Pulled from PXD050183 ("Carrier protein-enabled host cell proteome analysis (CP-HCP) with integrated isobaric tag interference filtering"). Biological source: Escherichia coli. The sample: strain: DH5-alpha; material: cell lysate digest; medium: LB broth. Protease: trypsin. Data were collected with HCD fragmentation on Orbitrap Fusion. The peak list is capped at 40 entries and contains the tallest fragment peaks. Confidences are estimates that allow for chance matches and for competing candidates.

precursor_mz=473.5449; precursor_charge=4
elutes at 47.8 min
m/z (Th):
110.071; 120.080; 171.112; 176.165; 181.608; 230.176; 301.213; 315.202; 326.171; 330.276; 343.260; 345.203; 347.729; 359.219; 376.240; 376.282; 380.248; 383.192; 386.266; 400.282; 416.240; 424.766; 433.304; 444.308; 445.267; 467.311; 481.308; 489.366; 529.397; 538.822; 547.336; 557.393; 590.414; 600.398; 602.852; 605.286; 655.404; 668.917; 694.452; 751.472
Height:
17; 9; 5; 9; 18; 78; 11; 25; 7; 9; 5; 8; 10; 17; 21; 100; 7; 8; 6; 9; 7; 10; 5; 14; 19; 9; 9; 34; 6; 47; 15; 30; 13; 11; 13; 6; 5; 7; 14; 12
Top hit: [+229.1629]-ITLHGPLDQPTLK[+229.1629]
Estimated confidence: firm
Competing matches: none in contention
PTMs: a TMT 6/10/11-plex tag on the N-terminus and a TMT 6/10/11-plex tag on K13; Elemental formula: C81[13C]8H149N19[15N]2O23; Error: +8.5 ppm; Matched intensity: 53%; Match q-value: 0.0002; Source protein: Erythronate-4-phosphate dehydrogenase (pdxB, Q8XCR0); Species: Escherichia coli; Neutral mass: 1890.150 Da; Order not shown by the fragments: none
Identified fragments: 110.071 [Imm-H] | 343.260 [b1] | 347.729 [b4++] | 376.240 [b5++] | 376.282 [y1] | 424.766 [b6++] | 444.308 [b2] | 481.308 [b7++] | 489.366 [y2] | 529.397 [a3] | 538.822 [b8++] | 557.393 [b3] | 590.414 [y3] | 602.852 [b9++] | 694.452 [b4] | 751.472 [b5]